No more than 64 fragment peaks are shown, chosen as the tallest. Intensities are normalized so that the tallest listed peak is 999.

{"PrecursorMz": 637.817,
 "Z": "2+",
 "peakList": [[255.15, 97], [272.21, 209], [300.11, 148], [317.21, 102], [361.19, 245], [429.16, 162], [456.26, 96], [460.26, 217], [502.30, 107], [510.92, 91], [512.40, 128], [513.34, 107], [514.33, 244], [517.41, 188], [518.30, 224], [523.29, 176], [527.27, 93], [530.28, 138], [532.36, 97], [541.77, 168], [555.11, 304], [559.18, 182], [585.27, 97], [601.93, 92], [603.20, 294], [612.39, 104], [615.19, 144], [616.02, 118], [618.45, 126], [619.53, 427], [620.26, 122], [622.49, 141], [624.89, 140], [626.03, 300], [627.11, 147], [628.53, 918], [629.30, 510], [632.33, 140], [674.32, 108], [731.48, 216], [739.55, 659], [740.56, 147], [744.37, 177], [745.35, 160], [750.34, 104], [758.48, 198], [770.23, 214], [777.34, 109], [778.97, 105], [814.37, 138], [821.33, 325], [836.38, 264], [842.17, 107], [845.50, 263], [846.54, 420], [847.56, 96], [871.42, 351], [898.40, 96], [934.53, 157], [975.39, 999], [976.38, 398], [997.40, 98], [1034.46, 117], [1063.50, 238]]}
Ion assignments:
  317.21 y3
  517.41 y5
  632.33 y6
  731.48 y7
  846.54 y8
  975.39 y9
  429.16 b3
  758.48 b6
  272.21 a2
  628.53 precursor-H2O 2+
  847.56 y8 isotope
  976.38 y9 isotope
Rank 1: WLEDVDAEAVK (99%)
Mods: none | Formula: C57H87N13O20 | Monoisotopic mass: 1273.6190 Da | Cleavages seen: 6 of 10 | Neutral mass: 1273.619 Da | Stretches of unproven order: W1-L2, A7-E8, A9-K11

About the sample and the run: Taxon: Ceratopteris richardii. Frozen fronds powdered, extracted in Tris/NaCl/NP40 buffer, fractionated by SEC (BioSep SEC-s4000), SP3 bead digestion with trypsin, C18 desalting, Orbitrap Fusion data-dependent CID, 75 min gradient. Recorded for this sample: run type: fraction series; material: frond extract; extract: native extract, size exclusion chromatography. The digesting enzyme was trypsin. These spectra were measured on Orbitrap Fusion. Fragment tolerance: 0.5 m/z.